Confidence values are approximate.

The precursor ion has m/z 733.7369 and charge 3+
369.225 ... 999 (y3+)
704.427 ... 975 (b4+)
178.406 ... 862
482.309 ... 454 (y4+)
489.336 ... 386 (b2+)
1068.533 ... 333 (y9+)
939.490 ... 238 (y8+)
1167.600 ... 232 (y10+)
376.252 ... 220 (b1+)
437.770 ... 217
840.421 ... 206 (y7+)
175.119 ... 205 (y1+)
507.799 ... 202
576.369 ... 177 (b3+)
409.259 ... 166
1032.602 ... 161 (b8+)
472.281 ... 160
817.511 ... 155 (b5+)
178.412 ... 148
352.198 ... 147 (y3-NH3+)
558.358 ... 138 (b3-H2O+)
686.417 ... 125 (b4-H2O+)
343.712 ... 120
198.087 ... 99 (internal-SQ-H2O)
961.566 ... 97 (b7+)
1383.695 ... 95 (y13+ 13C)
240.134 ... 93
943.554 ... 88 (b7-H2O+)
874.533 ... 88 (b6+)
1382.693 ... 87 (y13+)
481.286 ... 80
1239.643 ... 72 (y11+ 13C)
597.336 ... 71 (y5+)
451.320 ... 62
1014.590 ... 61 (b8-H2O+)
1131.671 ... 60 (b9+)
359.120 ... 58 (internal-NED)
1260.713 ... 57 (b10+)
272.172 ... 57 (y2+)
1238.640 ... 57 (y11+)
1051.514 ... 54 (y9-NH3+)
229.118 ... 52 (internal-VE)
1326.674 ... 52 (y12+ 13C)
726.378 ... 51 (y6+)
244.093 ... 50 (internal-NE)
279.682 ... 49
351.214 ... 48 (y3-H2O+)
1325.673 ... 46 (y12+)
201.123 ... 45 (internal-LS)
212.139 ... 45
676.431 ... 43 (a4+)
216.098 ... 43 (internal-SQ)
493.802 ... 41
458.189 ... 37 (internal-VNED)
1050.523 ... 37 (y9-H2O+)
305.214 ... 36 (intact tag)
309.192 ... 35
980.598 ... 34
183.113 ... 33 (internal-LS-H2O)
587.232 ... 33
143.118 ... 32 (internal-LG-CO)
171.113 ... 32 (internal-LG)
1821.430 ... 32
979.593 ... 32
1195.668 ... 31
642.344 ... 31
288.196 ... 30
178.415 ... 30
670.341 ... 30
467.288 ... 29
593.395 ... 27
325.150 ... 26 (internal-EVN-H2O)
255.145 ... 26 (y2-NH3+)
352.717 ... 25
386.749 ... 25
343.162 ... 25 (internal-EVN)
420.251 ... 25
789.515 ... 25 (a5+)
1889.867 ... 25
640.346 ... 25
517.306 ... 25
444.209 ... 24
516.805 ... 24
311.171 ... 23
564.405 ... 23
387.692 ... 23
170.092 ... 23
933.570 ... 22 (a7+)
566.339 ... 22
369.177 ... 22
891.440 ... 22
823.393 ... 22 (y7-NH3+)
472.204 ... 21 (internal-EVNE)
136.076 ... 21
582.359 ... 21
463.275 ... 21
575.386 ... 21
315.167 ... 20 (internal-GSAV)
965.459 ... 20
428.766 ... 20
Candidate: (tmtpro)-ALSQLGSAVEVNEDIPPR
Posterior probability: 99%
Modified residues: a TMTpro tag on the N-terminus; Formula: C89[13C]7H160N24[15N]2O32; Monoisotopic mass: 2198.1868 Da; Matched intensity: 70%; Bond coverage: 17 of 17; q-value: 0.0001; Taxon: Homo sapiens; Residues whose order the peaks leave open: none

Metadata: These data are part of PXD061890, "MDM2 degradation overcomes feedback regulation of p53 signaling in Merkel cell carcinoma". Sampled organism(s): Homo sapiens. Digestion protease: trypsin. Fragmentation was carried out by HCD, with Orbitrap Fusion Lumos as the instrument.